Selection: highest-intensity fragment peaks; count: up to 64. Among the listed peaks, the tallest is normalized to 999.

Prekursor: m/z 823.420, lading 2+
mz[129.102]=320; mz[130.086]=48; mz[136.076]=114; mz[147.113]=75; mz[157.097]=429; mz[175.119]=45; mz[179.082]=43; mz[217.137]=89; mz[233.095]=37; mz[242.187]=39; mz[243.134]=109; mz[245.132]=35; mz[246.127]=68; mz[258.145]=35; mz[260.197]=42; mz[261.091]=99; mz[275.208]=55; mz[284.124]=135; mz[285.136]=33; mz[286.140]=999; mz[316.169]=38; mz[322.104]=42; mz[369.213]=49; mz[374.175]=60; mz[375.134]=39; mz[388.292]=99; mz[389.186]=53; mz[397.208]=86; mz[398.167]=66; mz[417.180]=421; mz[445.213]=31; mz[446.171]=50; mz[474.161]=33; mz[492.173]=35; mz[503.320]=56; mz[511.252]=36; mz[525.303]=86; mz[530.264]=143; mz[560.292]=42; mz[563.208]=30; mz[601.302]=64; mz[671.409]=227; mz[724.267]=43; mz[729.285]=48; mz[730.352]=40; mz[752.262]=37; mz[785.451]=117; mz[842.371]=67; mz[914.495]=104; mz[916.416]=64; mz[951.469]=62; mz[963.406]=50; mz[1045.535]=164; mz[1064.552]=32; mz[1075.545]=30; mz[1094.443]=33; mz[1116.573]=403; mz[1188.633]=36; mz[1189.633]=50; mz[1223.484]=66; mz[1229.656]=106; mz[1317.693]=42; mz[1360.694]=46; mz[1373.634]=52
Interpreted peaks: y1 +K 147.113; y2 +K 275.208; y3 +L 388.292; y4 +D 503.320; y6 +PA 671.409; y7 +N 785.451; y8 +E 914.495; y9 +M 1045.535; y10 +A 1116.573; y11 +I 1229.656; y12 +M 1360.694; b1 +[+43.0058]-L 157.097; b2 +E 286.140; b3 +M 417.180; b4 +I 530.264; b5 +A 601.302; y1-NH3 130.086; a1 129.102; a2 258.145; a3 389.186; internal-MI-CO 217.137; internal-EM-CO 233.095; internal-LK 242.187; internal-MI 245.132; internal-EM 261.091; internal-PAD 284.124; internal-MIA 316.169; internal-EMI 374.175; internal-MEN 375.134; internal-PADL 397.208; internal-NPAD 398.167; internal-EMIA 445.213; internal-AMEN 446.171; internal-PADLK 525.303
Best match: [+43.0058]-LEMIAMENPADLKK 99%
PTMs: carbamylation on the N-terminus | Bonds covered: 12 of 13 | Protein match: Ubiquitin-protein ligase E3A (UBE3A, Q05086) | Neutral mass: 1644.825 Da | Residues whose order the peaks leave open: P9-A10

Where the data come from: This one is from Homo sapiens. Recorded for this sample: clinical group: histologically normal; time: adult; material: CD4+ T cells; extract: basic reversed-phase peptide fractionation; method: basic reversed-phase fractionation, LTQ Orbitrap Elite; fraction: 10. Cleaved with trypsin. Ion dissociation was performed by HCD.